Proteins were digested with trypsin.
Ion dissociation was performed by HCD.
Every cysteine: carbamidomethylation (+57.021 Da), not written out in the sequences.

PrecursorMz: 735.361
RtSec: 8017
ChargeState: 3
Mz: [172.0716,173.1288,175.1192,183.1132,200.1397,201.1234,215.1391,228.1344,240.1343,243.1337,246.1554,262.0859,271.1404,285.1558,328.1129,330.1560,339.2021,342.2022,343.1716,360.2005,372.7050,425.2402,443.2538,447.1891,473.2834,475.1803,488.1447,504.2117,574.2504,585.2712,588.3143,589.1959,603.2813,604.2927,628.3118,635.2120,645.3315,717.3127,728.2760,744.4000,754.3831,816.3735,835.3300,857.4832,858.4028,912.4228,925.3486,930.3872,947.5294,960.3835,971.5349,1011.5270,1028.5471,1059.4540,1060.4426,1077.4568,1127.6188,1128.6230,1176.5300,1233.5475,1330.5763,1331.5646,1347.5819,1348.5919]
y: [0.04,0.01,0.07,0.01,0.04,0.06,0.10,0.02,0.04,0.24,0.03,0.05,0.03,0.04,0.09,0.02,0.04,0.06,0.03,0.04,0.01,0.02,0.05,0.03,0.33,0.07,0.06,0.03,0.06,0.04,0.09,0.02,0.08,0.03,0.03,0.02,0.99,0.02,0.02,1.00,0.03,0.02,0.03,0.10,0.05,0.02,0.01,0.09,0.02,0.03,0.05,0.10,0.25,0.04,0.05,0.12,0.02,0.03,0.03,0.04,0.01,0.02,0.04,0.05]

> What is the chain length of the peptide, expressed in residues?
Its length is 20 residues.

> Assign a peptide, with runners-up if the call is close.
LEVTCPDDFVGNIVGDLNAR (very strong)

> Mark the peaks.
172.0716: int GN | 173.1288: int VT-28 | 175.1192: y1 | 183.1132: int VT-18 | 200.1397: int NI-28 | 201.1234: int VT | 215.1391: a2 | 228.1344: int NI | 243.1337: b2 | 246.1554: y2 | 262.0859: int TC | 271.1404: int VGN | 285.1558: int GNI | 328.1129: int PDD | 342.2022: b3 | 343.1716: y3-17 | 360.2005: y3 | 372.7050: y7^2+ | 425.2402: b4-18 | 443.2538: b4 | 473.2834: y4 | 475.1803: int PDDF | 488.1447: int CPDD | 574.2504: int PDDFV | 585.2712: b5-18 | 588.3143: y5 | 603.2813: b5 | 628.3118: y6-17 | 645.3315: y6 | 744.4000: y7 | 857.4832: y8 | 930.3872: b8 | 971.5349: y9 | 1011.5270: y10-17 | 1028.5471: y10 | 1059.4540: b9-18 | 1077.4568: b9 | 1127.6188: y11 | 1176.5300: b10 | 1233.5475: b11 | 1330.5763: b12-17 | 1347.5819: b12 | 1348.5919: b12 M+1

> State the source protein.
Elongation factor G 1 (fusA1, Q6MJ13, Bdellovibrio bacteriovorus), residues 614 to 633.